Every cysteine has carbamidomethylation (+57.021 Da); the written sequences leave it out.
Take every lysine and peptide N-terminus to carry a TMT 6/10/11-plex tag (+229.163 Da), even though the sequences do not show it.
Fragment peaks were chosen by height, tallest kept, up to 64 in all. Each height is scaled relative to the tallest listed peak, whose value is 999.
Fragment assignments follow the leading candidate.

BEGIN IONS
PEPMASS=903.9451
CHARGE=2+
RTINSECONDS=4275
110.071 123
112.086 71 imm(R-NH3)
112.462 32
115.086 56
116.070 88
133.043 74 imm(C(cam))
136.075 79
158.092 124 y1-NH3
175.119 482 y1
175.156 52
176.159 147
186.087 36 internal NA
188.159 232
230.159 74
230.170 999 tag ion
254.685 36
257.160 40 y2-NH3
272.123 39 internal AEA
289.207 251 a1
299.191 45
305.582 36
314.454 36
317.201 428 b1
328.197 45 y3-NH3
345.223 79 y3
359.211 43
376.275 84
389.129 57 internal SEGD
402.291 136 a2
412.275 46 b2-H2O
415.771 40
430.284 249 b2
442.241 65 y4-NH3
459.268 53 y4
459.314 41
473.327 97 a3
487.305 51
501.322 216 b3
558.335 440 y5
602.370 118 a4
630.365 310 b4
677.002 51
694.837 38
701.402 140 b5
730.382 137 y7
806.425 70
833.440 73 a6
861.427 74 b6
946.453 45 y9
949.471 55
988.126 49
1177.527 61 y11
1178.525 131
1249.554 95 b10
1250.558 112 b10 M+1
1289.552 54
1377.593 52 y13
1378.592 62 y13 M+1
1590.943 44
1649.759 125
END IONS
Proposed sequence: SLAEACSEGDVNAVR
How sure: 99%
Mass error: -1.3 ppm | Matched intensity: 74% | Bonds covered: 11 of 14 | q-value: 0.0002 | Protein match: Ankyrin repeat domain-containing protein 17 (ANKRD17, O75179) | Protein positions: 237-251

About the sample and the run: Organism: Homo sapiens. The digesting enzyme was trypsin. These spectra were measured on Q Exactive.